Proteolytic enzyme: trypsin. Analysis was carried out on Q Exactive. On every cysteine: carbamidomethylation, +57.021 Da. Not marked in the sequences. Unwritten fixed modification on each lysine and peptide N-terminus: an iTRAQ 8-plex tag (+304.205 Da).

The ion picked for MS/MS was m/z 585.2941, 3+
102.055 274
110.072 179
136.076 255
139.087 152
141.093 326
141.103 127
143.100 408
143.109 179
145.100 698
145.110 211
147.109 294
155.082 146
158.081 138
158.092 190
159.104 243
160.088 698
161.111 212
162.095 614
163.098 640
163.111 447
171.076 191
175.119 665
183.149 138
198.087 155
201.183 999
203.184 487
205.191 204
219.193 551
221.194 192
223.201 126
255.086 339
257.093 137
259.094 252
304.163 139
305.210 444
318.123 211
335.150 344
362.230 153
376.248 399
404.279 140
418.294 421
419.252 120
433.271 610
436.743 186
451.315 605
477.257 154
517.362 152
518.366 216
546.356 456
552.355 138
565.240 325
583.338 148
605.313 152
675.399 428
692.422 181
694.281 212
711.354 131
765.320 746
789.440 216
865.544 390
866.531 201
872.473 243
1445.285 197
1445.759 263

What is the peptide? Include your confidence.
{"AGLENTVAETECR": "strong, 85%", "AGLENSLAETECR": "very weak, 10%"}
Another sequence also explains some of the peaks.

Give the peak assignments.
175.12 = y1 +R, 335.15 = y2 +C, 565.24 = y4 +TE, 694.28 = y5 +E, 765.32 = y6 +A, 376.25 = b1 +A, 433.27 = b2 +G, 546.36 = b3 +L, 675.40 = b4 +E, 789.44 = b5 +N, 158.09 = y1-NH3, 318.12 = y2-NH3, 872.47 = b6-H2O, 102.06 = imm(E)

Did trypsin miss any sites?
Count: 0.